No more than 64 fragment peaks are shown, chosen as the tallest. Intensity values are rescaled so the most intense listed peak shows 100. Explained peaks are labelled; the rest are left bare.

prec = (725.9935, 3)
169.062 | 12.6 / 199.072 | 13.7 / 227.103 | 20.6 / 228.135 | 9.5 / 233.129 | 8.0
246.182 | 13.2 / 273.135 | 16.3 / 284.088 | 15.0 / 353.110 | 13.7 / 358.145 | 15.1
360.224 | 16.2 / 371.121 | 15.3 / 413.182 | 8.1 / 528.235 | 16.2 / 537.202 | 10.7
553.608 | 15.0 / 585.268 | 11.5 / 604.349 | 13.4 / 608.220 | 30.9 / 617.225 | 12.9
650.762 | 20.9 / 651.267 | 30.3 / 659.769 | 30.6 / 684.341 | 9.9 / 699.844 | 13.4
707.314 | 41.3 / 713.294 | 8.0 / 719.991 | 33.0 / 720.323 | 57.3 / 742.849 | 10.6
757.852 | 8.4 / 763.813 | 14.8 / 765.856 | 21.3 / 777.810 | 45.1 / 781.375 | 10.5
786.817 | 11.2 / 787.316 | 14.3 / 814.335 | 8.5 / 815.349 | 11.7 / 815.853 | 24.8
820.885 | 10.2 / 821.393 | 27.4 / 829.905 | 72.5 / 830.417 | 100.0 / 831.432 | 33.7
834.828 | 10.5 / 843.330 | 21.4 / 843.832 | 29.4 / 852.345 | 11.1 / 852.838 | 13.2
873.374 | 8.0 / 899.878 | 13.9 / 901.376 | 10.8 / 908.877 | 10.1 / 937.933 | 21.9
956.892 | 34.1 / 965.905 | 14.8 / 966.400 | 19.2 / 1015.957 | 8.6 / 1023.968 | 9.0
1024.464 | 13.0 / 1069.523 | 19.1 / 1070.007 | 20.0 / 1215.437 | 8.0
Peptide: unassigned

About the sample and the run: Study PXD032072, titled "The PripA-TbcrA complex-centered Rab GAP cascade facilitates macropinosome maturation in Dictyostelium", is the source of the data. Species sampled: Dictyostelium discoideum. The proteins had been digested by trypsin. Spectra from Q Exactive, fragmentation method HCD.